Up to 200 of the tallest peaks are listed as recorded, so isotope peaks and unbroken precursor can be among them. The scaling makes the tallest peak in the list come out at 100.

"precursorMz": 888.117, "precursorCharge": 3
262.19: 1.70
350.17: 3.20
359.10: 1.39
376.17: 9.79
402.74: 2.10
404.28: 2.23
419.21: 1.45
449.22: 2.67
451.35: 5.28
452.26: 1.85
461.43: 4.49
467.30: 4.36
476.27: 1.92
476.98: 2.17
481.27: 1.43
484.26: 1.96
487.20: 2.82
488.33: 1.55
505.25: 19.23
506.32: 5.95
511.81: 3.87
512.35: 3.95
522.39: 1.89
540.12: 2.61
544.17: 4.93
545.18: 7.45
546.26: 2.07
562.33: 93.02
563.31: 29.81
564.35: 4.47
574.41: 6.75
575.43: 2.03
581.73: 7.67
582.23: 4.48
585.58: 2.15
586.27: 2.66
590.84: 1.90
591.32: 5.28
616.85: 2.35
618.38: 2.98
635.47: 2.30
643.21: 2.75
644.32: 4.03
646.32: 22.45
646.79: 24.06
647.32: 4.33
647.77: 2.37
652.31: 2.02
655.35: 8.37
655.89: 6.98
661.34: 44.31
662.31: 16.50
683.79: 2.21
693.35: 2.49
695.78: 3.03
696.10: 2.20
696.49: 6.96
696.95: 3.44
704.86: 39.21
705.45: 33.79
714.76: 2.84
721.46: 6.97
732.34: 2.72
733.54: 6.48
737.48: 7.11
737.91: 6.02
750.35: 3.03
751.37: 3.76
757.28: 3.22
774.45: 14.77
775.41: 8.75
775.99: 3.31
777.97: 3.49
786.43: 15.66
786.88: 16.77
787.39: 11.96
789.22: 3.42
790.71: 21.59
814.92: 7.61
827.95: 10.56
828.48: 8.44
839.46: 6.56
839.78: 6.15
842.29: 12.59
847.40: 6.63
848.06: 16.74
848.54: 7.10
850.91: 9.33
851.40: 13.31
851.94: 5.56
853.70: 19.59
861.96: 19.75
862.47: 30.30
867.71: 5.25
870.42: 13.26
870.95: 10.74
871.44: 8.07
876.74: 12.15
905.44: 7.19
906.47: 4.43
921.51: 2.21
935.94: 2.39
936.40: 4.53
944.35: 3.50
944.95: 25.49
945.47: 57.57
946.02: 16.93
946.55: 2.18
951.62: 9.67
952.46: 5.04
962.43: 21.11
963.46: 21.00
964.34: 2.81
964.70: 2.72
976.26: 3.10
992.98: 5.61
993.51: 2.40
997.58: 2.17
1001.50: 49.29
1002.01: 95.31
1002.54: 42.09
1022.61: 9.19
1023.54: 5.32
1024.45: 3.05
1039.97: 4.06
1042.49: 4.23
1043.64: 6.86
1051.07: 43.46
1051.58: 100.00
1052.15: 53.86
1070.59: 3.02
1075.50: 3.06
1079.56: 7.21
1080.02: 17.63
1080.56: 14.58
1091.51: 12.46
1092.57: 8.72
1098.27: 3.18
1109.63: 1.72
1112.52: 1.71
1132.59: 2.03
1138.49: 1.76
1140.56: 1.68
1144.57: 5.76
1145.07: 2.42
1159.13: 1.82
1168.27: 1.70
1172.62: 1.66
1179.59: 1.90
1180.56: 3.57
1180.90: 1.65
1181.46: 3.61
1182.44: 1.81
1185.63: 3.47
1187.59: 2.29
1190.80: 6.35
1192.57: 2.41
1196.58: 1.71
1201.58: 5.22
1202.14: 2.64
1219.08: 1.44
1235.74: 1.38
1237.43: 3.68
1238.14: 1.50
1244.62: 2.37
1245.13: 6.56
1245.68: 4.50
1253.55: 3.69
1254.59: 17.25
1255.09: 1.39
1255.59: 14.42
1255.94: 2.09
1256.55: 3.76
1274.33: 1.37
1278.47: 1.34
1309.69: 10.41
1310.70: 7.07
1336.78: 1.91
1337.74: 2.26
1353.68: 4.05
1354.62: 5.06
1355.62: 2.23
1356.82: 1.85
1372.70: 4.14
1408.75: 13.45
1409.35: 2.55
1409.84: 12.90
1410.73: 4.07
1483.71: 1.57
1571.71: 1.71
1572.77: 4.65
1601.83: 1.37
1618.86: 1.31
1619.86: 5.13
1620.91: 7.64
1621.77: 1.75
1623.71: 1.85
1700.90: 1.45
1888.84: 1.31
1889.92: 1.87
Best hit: (tmtpro)-GVIFTEAGTEVYEGMIVGENSR 99%
Modifications: a TMTpro tag on the N-terminus; Backbone bonds with an ion: 16 of 21; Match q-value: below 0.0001; Taxon: Streptomyces formicae; Observed mass: 2661.329 Da; Stretches of unproven order: G1-V2, T5-E6, G8-E10, N20-S21
Explained peaks: 376.17 [y3 +NSR]; 505.25 [y4 +E]; 562.33 [y5 +G]; 661.34 [y6 +V]; 774.45 [y7 +I]; 905.44 [y8 +M]; 962.43 [y9 +G]; 1091.51 [y10 +E]; 1254.59 [y11 +Y]; 1353.68 [y12 +V]; 461.43 [b2 +(tmtpro)-GV]; 574.41 [b3 +I]; 721.46 [b4 +F]; 951.62 [b6 +TE]; 1022.61 [b7 +A]; 1309.69 [b10 +GTE]; 655.35 [b10 2+]; 1408.75 [b11 +V]; 704.86 [b11 2+]; 786.88 [b12 2+ +Y]; 1700.90 [b13 +E]; 851.40 [b13 2+]; 944.95 [b15 2+ +GM]; 1002.01 [b16 2+ +I]; 1051.07 [b17 2+ +V]; 1080.02 [b18 2+ +G]; 1244.62 [b21 2+ +ENS]; 487.20 [y4-H2O]; 644.32 [y6-NH3]; 870.42 [b14-H2O 2+]; 506.32 [y4 isotope]; 563.31 [y5 isotope]; 575.43 [b3 isotope]; 662.31 [y6 isotope]; 775.41 [y7 isotope]; 906.47 [y8 isotope]; 952.46 [b6 isotope]; 1023.54 [b7 isotope]; 1092.57 [y10 isotope]; 1310.70 [b10 isotope]

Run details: Origin (species): Streptomyces formicae. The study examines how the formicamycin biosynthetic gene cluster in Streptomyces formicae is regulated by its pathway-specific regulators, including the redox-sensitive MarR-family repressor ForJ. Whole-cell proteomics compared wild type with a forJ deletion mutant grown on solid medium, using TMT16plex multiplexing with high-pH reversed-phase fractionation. Sample details: material: whole-cell biomass; medium: SFM agar; time: 5 days growth. Proteins were subjected to digestion with trypsin. MS/MS on Orbitrap Eclipse, fragmentation by CID. The fragment scans are low resolution (about ±0.5 m/z).